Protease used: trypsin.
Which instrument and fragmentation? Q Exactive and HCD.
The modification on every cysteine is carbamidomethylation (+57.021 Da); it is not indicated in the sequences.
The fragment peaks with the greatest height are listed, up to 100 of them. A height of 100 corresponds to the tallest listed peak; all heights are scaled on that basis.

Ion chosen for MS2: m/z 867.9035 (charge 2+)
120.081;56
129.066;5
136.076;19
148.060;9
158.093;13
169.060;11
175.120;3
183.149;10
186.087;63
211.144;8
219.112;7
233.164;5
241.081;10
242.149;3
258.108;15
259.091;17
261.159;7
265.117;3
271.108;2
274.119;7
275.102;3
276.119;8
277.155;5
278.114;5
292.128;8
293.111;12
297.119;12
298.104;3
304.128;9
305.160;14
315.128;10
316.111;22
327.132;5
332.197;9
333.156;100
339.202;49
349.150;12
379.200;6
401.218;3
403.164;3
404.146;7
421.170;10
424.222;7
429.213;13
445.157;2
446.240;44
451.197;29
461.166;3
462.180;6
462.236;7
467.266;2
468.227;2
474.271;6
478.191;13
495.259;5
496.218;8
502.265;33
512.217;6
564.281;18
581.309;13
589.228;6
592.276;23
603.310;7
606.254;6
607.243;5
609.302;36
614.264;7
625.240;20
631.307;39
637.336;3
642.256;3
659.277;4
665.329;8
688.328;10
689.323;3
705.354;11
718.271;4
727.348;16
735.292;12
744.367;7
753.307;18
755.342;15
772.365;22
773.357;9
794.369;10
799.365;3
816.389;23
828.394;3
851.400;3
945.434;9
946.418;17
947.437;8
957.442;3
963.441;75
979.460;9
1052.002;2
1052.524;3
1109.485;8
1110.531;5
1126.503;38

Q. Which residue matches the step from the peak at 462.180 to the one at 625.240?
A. The gap comes to 163.060. The residue that fits is tyrosine (Y), residue mass 163.063.

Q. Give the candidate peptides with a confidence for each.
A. NAFLYYPIQYEGQE - 99%

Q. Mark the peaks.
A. imm F 120.081, imm Y 136.076, y1 148.060, a2 158.093, b2-NH3 169.060, int PI-CO 183.149, b2 186.087, int PI 211.144, int AF 219.112, int FL-CO 233.164, int IQ 242.149, y2-H2O 258.108, y2-NH3 259.091, int FL 261.159, int YE-CO 265.117, int YE-H2O 275.102, y2 276.119, int LY 277.155, int QY 292.128, int YE 293.111, a3 305.160, y3-H2O 315.128, y3-NH3 316.111, int YY 327.132, int AFL 332.197, b3 333.156, int PIQ 339.202, int QYE-H2O 403.164, int QYE 421.170, int FLY 424.222, b4-NH3 429.213, y4-NH3 445.157, b4 446.240, y4 462.180, int QYEG 478.191, int AFLY 495.259, int YPIQ 502.265, a5 581.309, b5-NH3 592.276, b5 609.302, y5 625.240, int PIQYE 631.307, int PIQYEG 688.328, y6-H2O 735.292, a6 744.367, y6 753.307, b6-NH3 755.342, b6 772.365, b7-H2O 851.400, y8-H2O 945.434, y8-NH3 946.418, y8 963.441, y9-NH3 1109.485, y9 1126.503

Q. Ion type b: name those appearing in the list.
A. b2, b3, b4, b5 and b6.